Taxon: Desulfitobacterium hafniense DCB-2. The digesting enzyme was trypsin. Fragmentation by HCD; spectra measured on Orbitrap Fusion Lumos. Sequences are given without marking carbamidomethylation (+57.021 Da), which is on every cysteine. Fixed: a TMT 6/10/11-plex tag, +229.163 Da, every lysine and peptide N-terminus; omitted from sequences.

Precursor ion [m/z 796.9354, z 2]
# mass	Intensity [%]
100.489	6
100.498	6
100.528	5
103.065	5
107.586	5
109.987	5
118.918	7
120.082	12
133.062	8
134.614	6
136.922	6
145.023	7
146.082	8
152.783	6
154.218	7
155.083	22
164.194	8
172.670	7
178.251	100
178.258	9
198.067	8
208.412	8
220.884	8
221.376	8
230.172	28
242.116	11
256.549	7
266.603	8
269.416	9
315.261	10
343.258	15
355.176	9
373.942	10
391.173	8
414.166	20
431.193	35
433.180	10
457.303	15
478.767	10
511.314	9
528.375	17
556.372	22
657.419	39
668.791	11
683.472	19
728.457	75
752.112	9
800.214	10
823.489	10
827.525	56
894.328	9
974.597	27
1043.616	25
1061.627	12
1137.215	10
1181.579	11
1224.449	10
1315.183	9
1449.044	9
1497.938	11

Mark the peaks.
Imm-F	120.082
y1+	133.062
internal PG	155.083
tag ion	230.172
internal PGS	242.116
a1+	315.261
b1+	343.258
y5-NH3+	414.166
y5+	431.193
b3+	457.303
a4+	528.375
b4+	556.372
b5+	657.419
b6+	728.457
b7+	827.525
b8+	974.597
b9-H2O+	1043.616
b9+	1061.627

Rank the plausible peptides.
- LGGVTAVFSTPGSGN [99%]

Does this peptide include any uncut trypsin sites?
None were missed.